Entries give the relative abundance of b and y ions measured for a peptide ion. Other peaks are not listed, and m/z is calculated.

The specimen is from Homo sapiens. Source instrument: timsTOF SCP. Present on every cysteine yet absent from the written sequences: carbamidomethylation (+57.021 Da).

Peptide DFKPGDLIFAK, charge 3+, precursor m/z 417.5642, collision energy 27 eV
[218.150,959] = y2;
[365.218,724] = y3;
[478.302,1000] = y4;
[494.795,984] = y9++;
[591.386,374] = y5;
[660.299,439] = b6;
[773.383,699] = b7;
[860.488,431] = y8

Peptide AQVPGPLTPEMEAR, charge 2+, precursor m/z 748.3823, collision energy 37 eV
[299.171,854] = b3;
[453.246,750] = b5;
[635.282,991] = y5;
[663.382,500] = b7;
[732.334,1000] = y6;
[833.382,698] = y7;
[946.466,655] = y8;
[1043.519,405] = y9;
[1100.541,155] = y10;
[1197.593,707] = y11;
[1296.662,78] = y12

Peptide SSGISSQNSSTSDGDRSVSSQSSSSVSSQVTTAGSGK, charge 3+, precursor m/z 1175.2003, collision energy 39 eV
[348.188,759] = y4;
[419.225,828] = y5;
[519.241,724] = b6;
[621.320,816] = y7;
[647.299,1000] = b7;
[935.479,356] = y10;
[1022.511,747] = y11

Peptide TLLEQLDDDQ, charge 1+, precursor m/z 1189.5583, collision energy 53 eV
[457.266,418] = b4;
[585.324,565] = b5;
[605.241,688] = y5;
[698.408,517] = b6;
[733.300,582] = y6;
[813.435,598] = b7;
[862.342,951] = y7;
[928.462,812] = b8;
[975.427,590] = y8;
[1043.489,1000] = b9;
[1088.511,606] = y9

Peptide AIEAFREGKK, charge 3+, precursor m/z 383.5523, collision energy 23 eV
[418.243,1000] = y7++;
[461.272,319] = y4;
[482.764,834] = y8++;
[539.306,546] = y9++;
[617.373,68] = y5;
[764.441,436] = y6;
[835.478,656] = y7;
[964.521,423] = y8

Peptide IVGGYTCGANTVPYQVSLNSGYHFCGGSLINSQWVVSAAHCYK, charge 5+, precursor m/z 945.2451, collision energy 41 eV
[270.181,792] = b3;
[310.176,620] = y2;
[327.203,521] = b4;
[490.266,583] = b5;
[607.266,350] = y4;
[610.798,638] = y10++;
[674.827,810] = y11++;
[678.303,503] = y5;
[749.340,313] = y6;
[808.366,233] = b8;
[831.906,1000] = y14++;
[836.372,521] = y7;
[935.440,509] = y8;
[993.446,528] = b10;
[1034.509,546] = y9;
[1094.494,374] = b11;
[1193.562,589] = b12;
[1348.647,215] = y11;
[1364.623,344] = y24++

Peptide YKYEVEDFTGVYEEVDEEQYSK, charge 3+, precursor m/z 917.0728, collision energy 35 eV
[397.208,964] = y3;
[499.227,854] = y8++;
[525.267,545] = y4;
[628.270,854] = y10++;
[654.309,627] = y5;
[666.311,927] = b11++;
[709.802,354] = y11++;
[747.843,918] = b12++;
[783.352,609] = y6;
[812.364,1000] = b13++;
[812.383,664] = b6;
[838.370,164] = y14++;
[876.886,836] = b14++;
[898.379,754] = y7;
[983.933,918] = b16++;
[997.447,655] = y8;
[1126.490,391] = y9;
[1177.005,727] = b19++;
[1232.547,309] = b10;
[1255.532,536] = y10

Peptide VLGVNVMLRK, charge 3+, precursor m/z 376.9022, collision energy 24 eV
[270.181,511] = b3;
[380.729,336] = y6++;
[416.298,394] = y3;
[430.263,321] = y7++;
[515.315,883] = y9++;
[547.338,1000] = y4;
[646.407,876] = y5;
[713.401,394] = b7;
[760.450,803] = y6;
[859.518,599] = y7;
[916.540,277] = y8

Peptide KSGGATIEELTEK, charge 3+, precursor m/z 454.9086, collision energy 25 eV
[377.203,337] = y3;
[401.214,403] = b5;
[431.232,1000] = y7++;
[490.287,542] = y4;
[502.262,425] = b6;
[615.346,823] = b7;
[619.330,458] = y5;
[744.389,144] = b8;
[748.372,475] = y6;
[861.456,448] = y7;
[873.431,215] = b9;
[962.504,326] = y8

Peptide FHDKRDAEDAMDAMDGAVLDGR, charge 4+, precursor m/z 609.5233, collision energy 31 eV
[285.135,556] = b2;
[347.167,694] = y3;
[460.251,750] = y4;
[557.749,150] = b9++;
[559.320,387] = y5;
[593.268,925] = b10++;
[630.357,1000] = y6;
[658.788,475] = b11++;
[687.378,488] = y7;
[716.302,700] = b12++;
[751.820,875] = b13++;
[802.405,456] = y8;
[817.340,625] = b14++;
[874.854,462] = b15++;
[903.365,444] = b16++;
[933.446,331] = y9

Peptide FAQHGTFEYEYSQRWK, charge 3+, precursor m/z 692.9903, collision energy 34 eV
[219.113,527] = b2;
[309.180,781] = y4++;
[333.192,383] = y2;
[347.171,395] = b3;
[352.696,426] = y5++;
[434.227,492] = y6++;
[459.709,297] = b8++;
[484.230,316] = b4;
[489.293,297] = y3;
[498.749,1000] = y7++;
[541.241,285] = b9++;
[541.252,281] = b5;
[580.280,500] = y8++;
[605.762,473] = b10++;
[617.352,285] = y4;
[642.299,51] = b6;
[704.384,832] = y5;
[768.859,512] = y11++;
[789.368,309] = b7;
[797.370,844] = y12++;
[865.900,402] = y13++;
[867.447,770] = y6;
[872.889,418] = b14++;
[918.410,434] = b8;
[929.929,465] = y14++;
[965.448,352] = y15++;
[965.929,633] = b15++;
[996.490,258] = y7;
[1081.474,223] = b9

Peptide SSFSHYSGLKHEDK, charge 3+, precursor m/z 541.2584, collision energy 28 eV
[391.182,767] = y3;
[409.172,807] = b4;
[528.241,667] = y4;
[538.772,67] = y9++;
[546.231,360] = b5;
[607.302,220] = y10++;
[650.818,1000] = y11++;
[656.336,547] = y5;
[680.818,833] = b12++;
[709.294,427] = b6;
[724.352,987] = y12++;
[738.331,727] = b13++;
[767.868,693] = y13++;
[826.442,567] = y7;
[853.348,353] = b8;
[913.474,413] = y8;
[1076.537,447] = y9

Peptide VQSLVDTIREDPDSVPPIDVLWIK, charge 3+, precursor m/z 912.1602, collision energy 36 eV
[228.134,205] = b2;
[260.197,637] = y2;
[315.166,426] = b3;
[428.250,495] = b4;
[527.319,574] = b5;
[540.826,1000] = y9++;
[628.828,447] = b11++;
[739.916,300] = y13++;
[773.456,447] = y6;
[778.384,511] = b14++;
[797.430,490] = y14++;
[827.918,405] = b15++;
[856.477,795] = b8;
[983.592,53] = y8;
[1080.645,658] = y9;
[1104.581,731] = y19++;
[1254.173,647] = y22++;
[1256.648,389] = b11

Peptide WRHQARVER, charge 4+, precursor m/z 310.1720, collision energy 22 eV
[304.162,900] = y2;
[315.688,989] = y5++;
[340.175,539] = b5++;
[343.188,556] = b2;
[379.717,967] = y6++;
[403.230,1000] = y3;
[418.225,683] = b6++;
[448.246,895] = y7++;
[480.247,339] = b3;
[679.342,395] = b5